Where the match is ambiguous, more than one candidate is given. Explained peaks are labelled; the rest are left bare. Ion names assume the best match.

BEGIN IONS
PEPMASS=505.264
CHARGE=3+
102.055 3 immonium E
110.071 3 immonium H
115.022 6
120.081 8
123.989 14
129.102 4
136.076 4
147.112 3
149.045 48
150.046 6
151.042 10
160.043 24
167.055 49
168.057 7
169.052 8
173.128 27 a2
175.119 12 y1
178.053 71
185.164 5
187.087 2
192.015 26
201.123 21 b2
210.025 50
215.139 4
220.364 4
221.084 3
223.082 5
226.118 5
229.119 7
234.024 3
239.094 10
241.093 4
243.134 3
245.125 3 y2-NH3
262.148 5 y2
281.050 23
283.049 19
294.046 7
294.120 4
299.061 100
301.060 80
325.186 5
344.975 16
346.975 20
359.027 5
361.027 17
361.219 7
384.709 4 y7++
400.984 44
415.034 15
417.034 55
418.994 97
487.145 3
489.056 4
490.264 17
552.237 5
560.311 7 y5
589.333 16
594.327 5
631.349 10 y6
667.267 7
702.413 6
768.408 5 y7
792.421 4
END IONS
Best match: SLIEAMTHAGIQSR [0.90]
Elemental formula: C63H108N20O21S
Bonds covered: 6 of 13
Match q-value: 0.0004
Observed mass: 1512.770 Da
Order not fixed by the main ion series: S1-L2, I3-T7, G10-Q12

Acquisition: For digestion, trypsin was used. Instrument | Orbitrap Fusion. Peaks come from MaxQuant's processed lists, in which most multiply charged fragments are given as 1+.